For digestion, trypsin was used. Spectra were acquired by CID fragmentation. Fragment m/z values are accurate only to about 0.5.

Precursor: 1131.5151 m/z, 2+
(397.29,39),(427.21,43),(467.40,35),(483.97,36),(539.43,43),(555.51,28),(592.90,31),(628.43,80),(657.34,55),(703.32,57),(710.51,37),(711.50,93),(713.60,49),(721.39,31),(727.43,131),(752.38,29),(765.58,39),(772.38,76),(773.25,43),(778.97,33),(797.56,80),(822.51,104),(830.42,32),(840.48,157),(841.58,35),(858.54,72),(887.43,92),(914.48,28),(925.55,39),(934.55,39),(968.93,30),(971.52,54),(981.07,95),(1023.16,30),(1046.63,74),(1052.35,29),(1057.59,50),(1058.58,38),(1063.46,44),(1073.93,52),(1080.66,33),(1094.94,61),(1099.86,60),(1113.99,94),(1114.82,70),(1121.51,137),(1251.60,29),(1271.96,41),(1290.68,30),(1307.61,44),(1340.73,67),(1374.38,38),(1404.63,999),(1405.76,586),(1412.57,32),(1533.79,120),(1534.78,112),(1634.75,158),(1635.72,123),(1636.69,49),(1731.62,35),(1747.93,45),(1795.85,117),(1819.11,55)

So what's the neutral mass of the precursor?
2261.016 Da, obtained as 2 × (m/z − 1.00728).

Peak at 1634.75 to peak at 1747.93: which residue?
Taking the difference yields 113.18, in agreement with leucine or isoleucine (L/I), residue mass 113.08.

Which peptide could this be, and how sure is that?
1. VADGTALTEPSVSM[Oxidation]DGTFYER (99%)

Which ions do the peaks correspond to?
* 1404.63 = y12+
* 1405.76 = y12+ isotope
* 1634.75 = y14+
* 840.48 = b9-H2O+
* 1121.51 = y9+
* 1635.72 = y14+ isotope
* 1533.79 = y13+
* 1795.85 = b18+
* 1534.78 = y13+ isotope
* 711.50 = b8-H2O+
* 887.43 = y7+
* 628.43 = b7+
* 772.38 = y6+
* 1046.63 = y19++
* 858.54 = b9+
* 1747.93 = y15+
* 1307.61 = y11+
* 427.21 = b5-NH3+
* 773.25 = y6+ isotope
* 841.58 = b9-H2O+ isotope
* 467.40 = y3+
* 830.42 = a9+

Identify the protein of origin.
MBG domain-containing protein (SAMN02745229_04142, A0A1M6GV77, Butyrivibrio fibrisolvens), residues 217 to 237.

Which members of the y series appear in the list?
y3, y6, y7, y9, y11, y12, y13, y14, y15 and y19.

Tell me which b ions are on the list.
b7, b9 and b18.

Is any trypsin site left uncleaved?
Missed sites: 0.